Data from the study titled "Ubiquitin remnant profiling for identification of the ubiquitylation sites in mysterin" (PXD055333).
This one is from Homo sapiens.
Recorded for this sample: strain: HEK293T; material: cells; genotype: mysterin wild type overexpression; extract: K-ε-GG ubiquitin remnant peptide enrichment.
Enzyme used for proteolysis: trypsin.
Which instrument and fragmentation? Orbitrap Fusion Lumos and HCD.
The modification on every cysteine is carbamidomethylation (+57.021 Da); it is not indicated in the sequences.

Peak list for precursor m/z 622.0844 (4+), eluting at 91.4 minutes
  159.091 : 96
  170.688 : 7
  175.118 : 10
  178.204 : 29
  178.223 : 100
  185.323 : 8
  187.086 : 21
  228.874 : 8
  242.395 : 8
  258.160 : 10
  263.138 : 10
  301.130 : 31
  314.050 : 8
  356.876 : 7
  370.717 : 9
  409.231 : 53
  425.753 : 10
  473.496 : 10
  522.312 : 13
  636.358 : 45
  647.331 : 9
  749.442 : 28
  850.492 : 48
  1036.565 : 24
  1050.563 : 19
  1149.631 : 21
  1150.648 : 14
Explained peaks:
* 159.091 = W immonium
* 175.118 = y1
* 263.138 = internal VY
* 301.130 = b3
* 409.231 = y3
* 425.753 = y7^2
* 522.312 = y4
* 636.358 = y5
* 749.442 = y6
* 850.492 = y7
* 1036.565 = y8
* 1149.631 = y9
Best hit: GGWVYVLHPTPELWTLNLPHR (90%)
Elemental formula: C119H173N31O28 | Calculated monoisotopic mass: 2484.3066 Da | Precursor mass error: +0.7 ppm | Bond coverage: 9 of 20 | Residues whose order the peaks leave open: G1-W3, V4-E12, P19-H20